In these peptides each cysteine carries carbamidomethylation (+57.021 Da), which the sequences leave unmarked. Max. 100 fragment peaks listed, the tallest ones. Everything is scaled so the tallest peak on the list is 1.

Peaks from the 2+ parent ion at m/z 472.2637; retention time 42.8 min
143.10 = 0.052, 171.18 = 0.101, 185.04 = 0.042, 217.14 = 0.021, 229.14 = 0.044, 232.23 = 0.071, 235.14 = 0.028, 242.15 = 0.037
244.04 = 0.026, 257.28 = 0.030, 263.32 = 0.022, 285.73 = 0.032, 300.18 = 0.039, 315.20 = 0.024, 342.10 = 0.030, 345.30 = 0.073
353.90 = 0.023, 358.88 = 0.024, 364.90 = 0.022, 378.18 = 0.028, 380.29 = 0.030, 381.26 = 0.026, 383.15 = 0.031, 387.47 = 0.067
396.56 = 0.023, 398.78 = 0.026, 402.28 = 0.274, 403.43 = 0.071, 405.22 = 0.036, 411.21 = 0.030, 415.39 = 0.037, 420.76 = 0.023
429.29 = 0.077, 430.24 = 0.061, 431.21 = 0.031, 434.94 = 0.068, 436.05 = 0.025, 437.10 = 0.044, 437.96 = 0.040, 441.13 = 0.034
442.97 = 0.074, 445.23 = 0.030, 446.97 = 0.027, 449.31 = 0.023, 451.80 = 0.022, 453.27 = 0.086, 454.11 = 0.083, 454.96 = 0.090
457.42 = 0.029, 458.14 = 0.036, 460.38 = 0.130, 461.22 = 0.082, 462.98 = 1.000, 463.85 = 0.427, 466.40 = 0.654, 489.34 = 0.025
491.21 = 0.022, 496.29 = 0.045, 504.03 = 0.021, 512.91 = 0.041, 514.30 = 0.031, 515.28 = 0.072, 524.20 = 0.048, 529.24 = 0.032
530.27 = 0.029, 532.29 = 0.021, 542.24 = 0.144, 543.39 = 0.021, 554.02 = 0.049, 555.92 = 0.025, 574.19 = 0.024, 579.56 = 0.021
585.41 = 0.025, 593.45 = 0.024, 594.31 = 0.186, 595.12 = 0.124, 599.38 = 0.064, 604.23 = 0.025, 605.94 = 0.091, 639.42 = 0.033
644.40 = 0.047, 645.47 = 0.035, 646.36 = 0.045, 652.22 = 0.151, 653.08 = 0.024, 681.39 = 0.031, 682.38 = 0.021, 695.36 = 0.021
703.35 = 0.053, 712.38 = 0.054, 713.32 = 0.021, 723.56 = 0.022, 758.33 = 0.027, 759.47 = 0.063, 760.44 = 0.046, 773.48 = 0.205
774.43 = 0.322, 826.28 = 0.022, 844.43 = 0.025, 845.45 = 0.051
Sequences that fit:
  VAEEIGLGR, near certain
Modifications: none | Elemental formula: C40H70N12O14 | Mass error: -0.6 ppm | Share of listed intensity explained: 32% | Protein's organism: Eubacterium limosum | Measured neutral mass: 942.513 Da
Marked peaks: 462.98 -> prec-H2O 2+; 402.28 -> y4; 773.48 -> y7; 542.24 -> b5; 171.18 -> b2; 429.29 -> b4; 345.30 -> y3; 232.23 -> y2; 403.43 -> y4 13C; 599.38 -> b6; 712.38 -> b7; 644.40 -> y6; 300.18 -> b3; 411.21 -> b4-H2O; 543.39 -> b5 13C; 713.32 -> b7 13C

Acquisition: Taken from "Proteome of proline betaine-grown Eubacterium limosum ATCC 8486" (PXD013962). The sample material stems from Eubacterium limosum. Experimental condition: strain: ATCC 8486; material: cells; medium: defined medium with 50 mM proline betaine; treatment: growth substrate proline betaine. The proteins were cleaved with trypsin. Acquisition instrument: Orbitrap Fusion. Expect fragment mass errors of up to 0.5 m/z.